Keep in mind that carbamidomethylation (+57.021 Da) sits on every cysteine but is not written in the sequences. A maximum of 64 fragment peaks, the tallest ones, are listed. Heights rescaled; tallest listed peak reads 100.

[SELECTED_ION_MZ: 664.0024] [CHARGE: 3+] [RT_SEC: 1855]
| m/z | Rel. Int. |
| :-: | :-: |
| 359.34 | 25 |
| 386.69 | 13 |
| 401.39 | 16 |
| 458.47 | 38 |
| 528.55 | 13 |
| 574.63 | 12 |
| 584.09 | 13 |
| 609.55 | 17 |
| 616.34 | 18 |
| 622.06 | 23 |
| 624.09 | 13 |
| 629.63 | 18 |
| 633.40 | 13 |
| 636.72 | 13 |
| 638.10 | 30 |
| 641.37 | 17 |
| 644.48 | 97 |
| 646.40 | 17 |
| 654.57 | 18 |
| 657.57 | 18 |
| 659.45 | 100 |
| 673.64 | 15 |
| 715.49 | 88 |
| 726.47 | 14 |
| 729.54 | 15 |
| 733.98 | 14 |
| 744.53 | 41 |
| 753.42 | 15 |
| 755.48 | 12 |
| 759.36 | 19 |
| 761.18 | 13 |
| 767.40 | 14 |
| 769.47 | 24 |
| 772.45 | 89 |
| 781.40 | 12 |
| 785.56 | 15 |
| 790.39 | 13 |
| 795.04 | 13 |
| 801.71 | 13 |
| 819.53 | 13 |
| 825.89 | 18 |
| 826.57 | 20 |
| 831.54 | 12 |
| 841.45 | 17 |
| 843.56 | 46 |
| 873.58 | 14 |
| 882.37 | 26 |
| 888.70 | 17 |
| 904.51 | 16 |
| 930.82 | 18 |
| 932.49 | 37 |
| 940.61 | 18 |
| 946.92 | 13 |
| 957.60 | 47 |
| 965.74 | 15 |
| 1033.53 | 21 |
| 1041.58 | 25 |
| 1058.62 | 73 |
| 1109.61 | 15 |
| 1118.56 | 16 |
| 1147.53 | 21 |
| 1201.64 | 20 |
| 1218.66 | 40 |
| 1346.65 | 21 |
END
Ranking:
* ERATSNICTNQAWVALR [0.99]
Mods: only the fixed ones | Elemental formula: C83H136N28O27S | Share of listed intensity explained: 54% | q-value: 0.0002 | Measured neutral mass: 1988.985 Da
Peak annotations:
m/z 359.34: y3
m/z 458.47: y4
m/z 644.48: y5
m/z 715.49: y6
m/z 843.56: y7
m/z 957.60: y8
m/z 1058.62: y9
m/z 1218.66: y10
m/z 659.45: b6
m/z 772.45: b7
m/z 386.69: b7 2+
m/z 932.49: b8
m/z 1033.53: b9
m/z 1147.53: b10
m/z 574.63: b10 2+
m/z 1346.65: b12
m/z 940.61: y8-NH3
m/z 1041.58: y9-NH3
m/z 1201.64: y10-NH3
m/z 641.37: b6-H2O
m/z 755.48: b7-NH3

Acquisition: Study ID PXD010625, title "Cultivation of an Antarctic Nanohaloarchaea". The digest was prepared with trypsin. Mass spectrometer used: Orbitrap Fusion Lumos. The fragment scans are low resolution (about ±0.5 m/z).